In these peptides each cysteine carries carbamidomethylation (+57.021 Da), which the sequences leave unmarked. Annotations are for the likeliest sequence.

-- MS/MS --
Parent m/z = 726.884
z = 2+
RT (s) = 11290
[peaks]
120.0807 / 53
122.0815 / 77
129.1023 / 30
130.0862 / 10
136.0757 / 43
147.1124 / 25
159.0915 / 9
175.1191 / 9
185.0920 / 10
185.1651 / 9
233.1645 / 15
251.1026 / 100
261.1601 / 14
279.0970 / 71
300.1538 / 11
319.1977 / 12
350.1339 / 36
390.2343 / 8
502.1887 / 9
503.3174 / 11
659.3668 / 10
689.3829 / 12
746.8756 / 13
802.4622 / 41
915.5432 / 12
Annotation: y1-H2O (129.1023); y1-NH3 (130.0862); imm Y (136.0757); y1 (147.1124); a2 (251.1026); b2 (279.0970); int. LAD (300.1538); y3 (319.1977); b3 (350.1339); y4 (390.2343); y5 (503.3174); y7 (689.3829); y8 (802.4622); y9 (915.5432)
Matches:
  DYATSILADLAATK - 99%
Calculated mass: 1451.7508 Da
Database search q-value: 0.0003
Precursor neutral mass: 1451.753 Da
Residues whose order the peaks leave open: D1-Y2, T4-S5, A8-D9, A12-T13

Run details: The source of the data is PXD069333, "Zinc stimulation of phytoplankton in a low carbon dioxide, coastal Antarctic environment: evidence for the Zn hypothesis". Recorded for this sample: organism: marine phytoplankton community (marine metagenome); material: seawater particulate biomass on GFF filter; setting: coastal Antarctic surface ocean, shipboard incubation. Enzyme used for proteolysis: trypsin. The mass spectrometer was Orbitrap Fusion.